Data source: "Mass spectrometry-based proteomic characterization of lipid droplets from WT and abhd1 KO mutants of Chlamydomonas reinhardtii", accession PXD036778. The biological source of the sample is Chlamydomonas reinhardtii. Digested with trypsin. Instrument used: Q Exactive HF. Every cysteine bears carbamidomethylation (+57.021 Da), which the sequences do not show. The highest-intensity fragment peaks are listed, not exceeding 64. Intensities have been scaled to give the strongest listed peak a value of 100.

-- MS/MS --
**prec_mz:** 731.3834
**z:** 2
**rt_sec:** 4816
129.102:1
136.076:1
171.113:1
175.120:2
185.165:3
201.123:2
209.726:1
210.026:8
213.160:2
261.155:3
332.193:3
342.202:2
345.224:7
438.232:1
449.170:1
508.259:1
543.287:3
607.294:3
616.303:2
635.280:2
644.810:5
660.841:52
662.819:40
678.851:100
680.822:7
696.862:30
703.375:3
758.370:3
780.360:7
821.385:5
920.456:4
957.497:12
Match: LVEVTVVDM[Oxidation]N[Deamidated]GIR, probability 0.80; alternatively something unlisted, probability 0.20
Observed mass: 1460.752 Da
Fragment annotation:
  175.120 y1 +R
  345.224 y3 +GI
  607.294 y5 +M[Oxidation]N[Deamidated]
  821.385 y7 +VD
  920.456 y8 +V
  213.160 b2 +LV
  342.202 b3 +E
  543.287 y5-CH4SO
  616.303 y11-H2O^2
  185.165 a2